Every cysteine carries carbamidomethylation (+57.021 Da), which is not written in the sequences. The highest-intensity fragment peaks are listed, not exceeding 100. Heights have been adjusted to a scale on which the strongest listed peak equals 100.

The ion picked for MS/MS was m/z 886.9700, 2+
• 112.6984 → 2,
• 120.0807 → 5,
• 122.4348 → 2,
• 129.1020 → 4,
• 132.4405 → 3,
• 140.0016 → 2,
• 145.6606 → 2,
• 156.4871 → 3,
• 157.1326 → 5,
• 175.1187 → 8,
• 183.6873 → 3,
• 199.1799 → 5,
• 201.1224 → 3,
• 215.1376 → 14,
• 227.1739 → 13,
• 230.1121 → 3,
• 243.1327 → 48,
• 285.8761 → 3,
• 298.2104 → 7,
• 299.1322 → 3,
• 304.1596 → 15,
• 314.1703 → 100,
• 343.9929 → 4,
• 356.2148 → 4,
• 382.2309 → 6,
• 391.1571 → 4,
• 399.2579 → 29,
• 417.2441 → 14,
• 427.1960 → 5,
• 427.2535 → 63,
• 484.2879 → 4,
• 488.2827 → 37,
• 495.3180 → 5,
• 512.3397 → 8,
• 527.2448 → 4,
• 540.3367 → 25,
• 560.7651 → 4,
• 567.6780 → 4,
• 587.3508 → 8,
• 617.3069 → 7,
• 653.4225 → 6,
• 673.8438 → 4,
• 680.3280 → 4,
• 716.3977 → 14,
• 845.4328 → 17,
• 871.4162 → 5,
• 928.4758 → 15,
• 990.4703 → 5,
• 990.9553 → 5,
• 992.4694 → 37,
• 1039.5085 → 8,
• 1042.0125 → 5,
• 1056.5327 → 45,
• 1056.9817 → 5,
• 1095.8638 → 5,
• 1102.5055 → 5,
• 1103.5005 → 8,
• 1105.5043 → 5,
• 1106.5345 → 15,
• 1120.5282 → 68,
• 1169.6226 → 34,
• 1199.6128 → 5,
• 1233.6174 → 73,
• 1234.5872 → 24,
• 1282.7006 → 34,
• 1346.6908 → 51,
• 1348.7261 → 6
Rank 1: IEAILLQM[Oxidation]EEVAIER
Match confidence: 0.99
Modified residues: oxidation on M8
Chemical formula: C77H133N19O26S
Theoretical neutral mass: 1771.9390 Da
Organism: Homo sapiens
Neutral mass: 1771.925 Da
Annotation:
m/z 175.12: y1
m/z 304.16: y2
m/z 417.24: y3
m/z 488.28: y4
m/z 587.35: y5
m/z 716.40: y6
m/z 845.43: y7
m/z 992.47: y8
m/z 1120.53: y9
m/z 560.77: y9^2
m/z 1233.62: y10
m/z 617.31: y10^2
m/z 1346.69: y11
m/z 673.84: y11^2
m/z 243.13: b2
m/z 314.17: b3
m/z 427.25: b4
m/z 540.34: b5
m/z 653.42: b6
m/z 928.48: y8-64
m/z 1056.53: y9-64
m/z 1102.51: y9-18
m/z 1103.50: y9-17
m/z 1282.70: y11-64
m/z 215.14: a2
m/z 399.26: a4
m/z 512.34: a5
m/z 199.18: int IL-28
m/z 227.17: int IL
m/z 298.21: int AIL

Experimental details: The sample derives from Homo sapiens. Digested with trypsin. Peptides were fragmented with HCD.